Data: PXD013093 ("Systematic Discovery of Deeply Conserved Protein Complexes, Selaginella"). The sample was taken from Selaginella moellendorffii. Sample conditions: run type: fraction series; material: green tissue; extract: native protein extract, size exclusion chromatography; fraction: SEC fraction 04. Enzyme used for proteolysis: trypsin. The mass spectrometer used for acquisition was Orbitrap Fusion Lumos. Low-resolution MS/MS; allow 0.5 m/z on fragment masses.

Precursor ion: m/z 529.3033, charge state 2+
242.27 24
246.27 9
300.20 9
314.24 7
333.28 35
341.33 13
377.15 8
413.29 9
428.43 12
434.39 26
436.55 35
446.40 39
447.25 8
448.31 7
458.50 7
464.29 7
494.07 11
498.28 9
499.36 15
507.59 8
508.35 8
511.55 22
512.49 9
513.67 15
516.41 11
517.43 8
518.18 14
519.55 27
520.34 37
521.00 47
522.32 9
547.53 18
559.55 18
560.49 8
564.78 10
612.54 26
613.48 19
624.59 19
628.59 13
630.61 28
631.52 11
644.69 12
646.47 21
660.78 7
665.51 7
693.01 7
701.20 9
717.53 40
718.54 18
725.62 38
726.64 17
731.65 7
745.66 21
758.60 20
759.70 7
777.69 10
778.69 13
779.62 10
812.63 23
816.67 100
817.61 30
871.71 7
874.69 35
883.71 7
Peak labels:
246.27 y2
333.28 y3
446.40 y4
559.55 y5
630.61 y6
758.60 y7
871.71 y8
436.55 y8++
300.20 b3
428.43 b4
499.36 b5
612.54 b6
725.62 b7
812.63 b8
883.71 b9
520.34 p-H2O++
447.25 y4 isotope
560.49 y5 isotope
631.52 y6 isotope
726.64 b7 isotope
759.70 y7 isotope
Proposed sequence: GELQALLSAR, probability 0.99
Elemental formula: C45H80N14O15
Calculated mass: 1056.5928 Da
Precursor error: -0.7 ppm
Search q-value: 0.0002